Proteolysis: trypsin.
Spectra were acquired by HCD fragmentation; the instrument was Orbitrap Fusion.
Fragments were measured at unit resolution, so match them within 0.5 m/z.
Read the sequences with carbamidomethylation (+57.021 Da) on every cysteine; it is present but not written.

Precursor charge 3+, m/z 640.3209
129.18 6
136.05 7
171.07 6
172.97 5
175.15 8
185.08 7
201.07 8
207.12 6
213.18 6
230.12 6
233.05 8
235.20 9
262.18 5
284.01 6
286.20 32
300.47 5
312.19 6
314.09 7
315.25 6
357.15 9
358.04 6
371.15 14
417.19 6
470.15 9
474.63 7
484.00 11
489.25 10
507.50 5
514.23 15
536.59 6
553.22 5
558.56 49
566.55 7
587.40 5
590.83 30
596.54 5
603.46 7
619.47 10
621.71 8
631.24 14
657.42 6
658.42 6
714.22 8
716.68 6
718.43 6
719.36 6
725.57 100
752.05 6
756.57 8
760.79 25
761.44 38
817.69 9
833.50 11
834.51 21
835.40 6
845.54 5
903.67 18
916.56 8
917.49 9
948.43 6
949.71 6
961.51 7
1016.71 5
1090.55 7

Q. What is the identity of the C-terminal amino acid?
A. R, that is, arginine.

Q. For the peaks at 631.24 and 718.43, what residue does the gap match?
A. The interval measures 87.19 and matches serine (S), residue mass 87.03.

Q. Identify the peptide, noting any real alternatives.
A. LGDIAPDFEQDSSAGKIR - 99%

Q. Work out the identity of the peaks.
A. y1 = 175.15, y6 = 631.24, y7 = 718.43, y8 = 833.50, y9 = 961.51, y10 = 1090.55, y11++ = 619.47, y13++ = 725.57, y13+++ = 484.00, y14++ = 760.79, y15++ = 817.69, y17++ = 903.67, b2 = 171.07, b3 = 286.20, b5 = 470.15, a4 = 371.15

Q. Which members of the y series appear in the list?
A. y1, y6, y7, y8, y9, y10, y11, y13, y14, y15 and y17.

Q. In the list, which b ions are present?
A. b2, b3 and b5.

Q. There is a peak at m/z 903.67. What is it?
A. m/z 903.67 represents y17++, namely the last 17 residues (GDIAPDFEQDSSAGKIR), charge 2+.

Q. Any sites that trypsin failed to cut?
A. 1 missed: after K16.